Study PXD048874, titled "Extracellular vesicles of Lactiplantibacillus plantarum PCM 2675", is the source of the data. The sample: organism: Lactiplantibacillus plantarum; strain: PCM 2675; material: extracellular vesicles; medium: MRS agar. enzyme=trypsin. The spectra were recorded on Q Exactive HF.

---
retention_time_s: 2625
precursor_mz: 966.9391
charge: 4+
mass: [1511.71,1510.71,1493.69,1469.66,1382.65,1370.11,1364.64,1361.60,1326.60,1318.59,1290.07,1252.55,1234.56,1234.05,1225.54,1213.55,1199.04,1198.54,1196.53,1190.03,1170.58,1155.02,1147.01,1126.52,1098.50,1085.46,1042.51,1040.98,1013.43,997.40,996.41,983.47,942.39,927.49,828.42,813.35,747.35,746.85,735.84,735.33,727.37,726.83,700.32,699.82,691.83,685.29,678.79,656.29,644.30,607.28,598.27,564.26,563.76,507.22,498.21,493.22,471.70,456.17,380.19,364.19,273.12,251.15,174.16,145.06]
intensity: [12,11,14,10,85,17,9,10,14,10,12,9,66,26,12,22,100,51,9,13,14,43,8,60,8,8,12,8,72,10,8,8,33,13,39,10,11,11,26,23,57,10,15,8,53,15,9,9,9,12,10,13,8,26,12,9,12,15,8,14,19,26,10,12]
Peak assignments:
| m/z | ion |
|---|---|
| 727.37 | y7 |
| 364.19 | y7^2 |
| 828.42 | y8 +T |
| 927.49 | y9 +V |
| 1042.51 | y10 +D |
| 1170.58 | y11 +Q |
| 1382.65 | y13 +PD |
| 691.83 | y13^2 |
| 1510.71 | y14 +Q |
| 983.47 | y18^2 |
| 1040.98 | y19^2 +D |
| 1155.02 | y22^2 +GGN |
| 1198.54 | y23^2 +S |
| 1234.05 | y24^2 +A |
| 1326.60 | y26^2 +GQ |
| 1370.11 | y27^2 +S |
| 251.15 | b2 +LH |
| 380.19 | b3 +E |
| 685.29 | b5 +W[+3.9949]D |
| 813.35 | b6 +Q |
| 942.39 | b7 +E |
| 471.70 | b7^2 |
| 1013.43 | b8 +A |
| 507.22 | b8^2 |
| 1126.52 | b9 +L |
| 563.76 | b9^2 |
| 1213.55 | b10 +S |
| 607.28 | b10^2 |
| 699.82 | b12^2 +GQ |
| 1469.66 | b13 +A |
| 735.33 | b13^2 |
| 1364.64 | y13-H2O |
| 1493.69 | y14-NH3 |
| 746.85 | y14-H2O^2 |
| 747.35 | y14-NH3^2 |
| 1190.03 | y23-NH3^2 |
| 1225.54 | y24-NH3^2 |
| 1361.60 | y27-NH3^2 |
| 996.41 | b8-NH3 |
| 498.21 | b8-H2O^2 |
| 1196.53 | b10-NH3 |
| 598.27 | b10-H2O^2 |
| 1252.55 | b11-H2O |
| 145.06 | internal-SG |
| 273.12 | internal-SGQ |
| 456.17 | internal-PDQD |
| 656.29 | internal-PDQDVT |
| 735.84 | b13^2 13C |
| 1199.04 | y23^2 13C |
| 1234.56 | y24^2 13C |
| 1511.71 | y14 13C |
Top hit: LHEW[+3.9949]DQEALSGQASGGNDNNQVQPDQDVTPTSGTHK (prob. 85%)
Modified residues: oxidation to kynurenine on W4
Theoretical neutral mass: 3863.7219 Da
Mass error: +1.4 ppm
Matched intensity: 90%
Bonds covered: 20 of 35
Measured neutral mass: 3863.727 Da
Order not fixed by the main ion series: L1-H2, W4-D5, G11-Q12, G15-N17, N19-V22, P24-D25, P30-K36